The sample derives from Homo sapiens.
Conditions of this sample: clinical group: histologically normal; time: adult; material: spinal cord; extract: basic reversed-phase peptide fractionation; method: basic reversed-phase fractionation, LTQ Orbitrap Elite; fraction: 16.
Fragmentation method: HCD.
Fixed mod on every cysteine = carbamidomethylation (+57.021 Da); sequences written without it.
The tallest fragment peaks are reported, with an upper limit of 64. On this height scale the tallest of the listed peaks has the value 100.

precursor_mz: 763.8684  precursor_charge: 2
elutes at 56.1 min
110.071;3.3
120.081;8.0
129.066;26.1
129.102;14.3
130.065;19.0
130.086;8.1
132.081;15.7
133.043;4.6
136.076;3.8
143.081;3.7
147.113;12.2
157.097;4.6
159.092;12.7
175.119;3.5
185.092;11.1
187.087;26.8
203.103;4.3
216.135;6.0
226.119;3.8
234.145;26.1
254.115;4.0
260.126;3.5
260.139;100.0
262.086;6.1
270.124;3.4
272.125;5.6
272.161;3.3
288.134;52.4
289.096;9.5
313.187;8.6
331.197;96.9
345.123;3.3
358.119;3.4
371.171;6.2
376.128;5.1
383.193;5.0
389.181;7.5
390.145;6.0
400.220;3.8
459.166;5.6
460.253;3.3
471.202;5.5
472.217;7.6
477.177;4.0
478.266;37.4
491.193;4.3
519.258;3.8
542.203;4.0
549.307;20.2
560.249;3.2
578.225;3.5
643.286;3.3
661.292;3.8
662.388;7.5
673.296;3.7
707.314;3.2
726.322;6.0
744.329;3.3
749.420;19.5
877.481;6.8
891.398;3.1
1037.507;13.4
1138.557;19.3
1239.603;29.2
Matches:
* TWTTCQSIAFPSK - 0.99
Mass error: -0.8 ppm; Backbone bonds with an ion: 11 of 12; Protein match: Myelin proteolipid protein (PLP1, P60201); Residues: 180-192; Taxon: Homo sapiens; Measured neutral mass: 1525.722 Da
Annotated peaks: {"F immonium": 120.081, "y1-H2O": 129.102, "y1-NH3": 130.086, "C(cam) immonium": 133.043, "y1": 147.113, "internal PS-CO": 157.097, "W immonium": 159.092, "internal PS": 185.092, "internal TT": 203.103, "y2-H2O": 216.135, "y2": 234.145, "a2": 260.139, "internal TC": 262.086, "b2-H2O": 270.124, "internal SIA": 272.161, "b2": 288.134, "internal CQ": 289.096, "y3-H2O": 313.187, "y3": 331.197, "internal CQS-H2O": 358.119, "b3-H2O": 371.171, "internal CQS": 376.128, "b3": 389.181, "internal TCQ": 390.145, "internal QSIA": 400.220, "y4-H2O": 460.253, "b4-H2O": 472.217, "internal TCQS": 477.177, "y4": 478.266, "internal TTCQ": 491.193, "y9^2+": 519.258, "y5": 549.307, "y6": 662.388, "y7": 749.420, "y8": 877.481, "y9": 1037.507, "y10": 1138.557, "y11": 1239.603}